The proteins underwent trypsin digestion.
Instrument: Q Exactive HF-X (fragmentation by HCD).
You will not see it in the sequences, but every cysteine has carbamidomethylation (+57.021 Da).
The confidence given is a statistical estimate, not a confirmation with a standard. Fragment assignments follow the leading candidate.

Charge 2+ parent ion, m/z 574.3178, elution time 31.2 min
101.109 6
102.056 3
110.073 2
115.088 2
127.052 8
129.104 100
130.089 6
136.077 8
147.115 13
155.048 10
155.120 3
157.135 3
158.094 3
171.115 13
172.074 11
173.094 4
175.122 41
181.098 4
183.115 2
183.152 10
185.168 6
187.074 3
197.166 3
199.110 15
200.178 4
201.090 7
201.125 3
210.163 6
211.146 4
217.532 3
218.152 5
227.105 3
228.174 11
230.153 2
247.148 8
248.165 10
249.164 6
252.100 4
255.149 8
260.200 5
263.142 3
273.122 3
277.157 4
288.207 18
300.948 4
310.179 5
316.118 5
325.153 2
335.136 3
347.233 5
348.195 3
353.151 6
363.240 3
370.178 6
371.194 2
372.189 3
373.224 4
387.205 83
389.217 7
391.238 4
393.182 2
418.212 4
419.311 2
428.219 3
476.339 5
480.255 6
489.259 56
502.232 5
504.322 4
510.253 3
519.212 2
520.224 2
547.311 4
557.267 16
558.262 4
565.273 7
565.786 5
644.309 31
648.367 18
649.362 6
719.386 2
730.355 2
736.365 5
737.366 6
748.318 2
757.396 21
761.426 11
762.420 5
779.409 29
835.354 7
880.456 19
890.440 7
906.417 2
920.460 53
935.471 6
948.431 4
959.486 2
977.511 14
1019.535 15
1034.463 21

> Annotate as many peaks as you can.
387.205 [y3] | 920.460 [y8] | 175.122 [y1] | 644.309 [y6] | 757.396 [y7] | 1019.535 [y9] | 228.174 [b2] | 761.426 [b7] | 136.077 [immonium Y] | 370.178 [y3-NH3] | 210.163 [b2-H2O] | 101.109 [a1] | 502.232 [y4] | 211.146 [b2-NH3] | 391.238 [b3] | 200.178 [a2] | 504.322 [b4] | 373.224 [b3-H2O] | 273.122 [y2-NH3] | 158.094 [y1-NH3] | 363.240 [a3] | 348.195 [int. YLA]

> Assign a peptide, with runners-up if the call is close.
1. KVYLAADPDR, probability 99%
Further peaks fit a co-eluting peptide: GNPTMTAEVTK (2+), giving 147.115 [y1] | 172.074 [b2] | 248.165 [y2] | 347.233 [y3] | 648.367 [y6] | 779.409 [y7] | 880.456 [y8] | 977.511 [y9]